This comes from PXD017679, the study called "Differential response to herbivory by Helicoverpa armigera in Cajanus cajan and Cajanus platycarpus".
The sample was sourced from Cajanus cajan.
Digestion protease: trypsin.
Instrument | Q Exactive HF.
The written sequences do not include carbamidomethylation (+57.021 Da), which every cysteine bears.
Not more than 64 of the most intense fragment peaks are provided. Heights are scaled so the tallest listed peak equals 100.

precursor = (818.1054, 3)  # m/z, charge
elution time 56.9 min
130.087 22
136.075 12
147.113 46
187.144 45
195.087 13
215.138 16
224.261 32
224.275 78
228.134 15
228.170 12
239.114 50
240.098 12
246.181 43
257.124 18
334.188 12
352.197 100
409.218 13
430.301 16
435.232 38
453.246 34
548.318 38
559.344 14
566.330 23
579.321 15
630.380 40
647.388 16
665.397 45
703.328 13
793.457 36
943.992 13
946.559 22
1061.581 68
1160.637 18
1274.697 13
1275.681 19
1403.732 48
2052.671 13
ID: TLHTIVQQQENVDSTKAEAIVK - near certain
Mods: none
Elemental formula: C105H178N30O37
Calculated monoisotopic mass: 2451.2969 Da
Mass error: -1.0 ppm
Bonds covered: 15 of 21
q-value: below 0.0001
Measured neutral mass: 2451.294 Da
Order not fixed by the main ion series: T1-L2, N11-V12, S14-K16, A19-I20
Peak annotations:
- b3, 352.197
- y10, 1061.581
- int HT, 239.114
- y13, 1403.732
- y1, 147.113
- a2, 187.144
- b6, 665.397
- y2, 246.181
- y6, 630.380
- b5-H2O, 548.318
- b4-H2O, 435.232
- b7, 793.457
- b4, 453.246
- b5, 566.330
- y1-NH3, 130.087
- y9, 946.559
- int QQ, 257.124
- b6-H2O, 647.388
- y4, 430.301
- b2, 215.138
- int VQ, 228.134
- y5, 559.344
- y12, 1274.697
- y17^2+, 943.992
- b3-H2O, 334.188
- y2-H2O, 228.170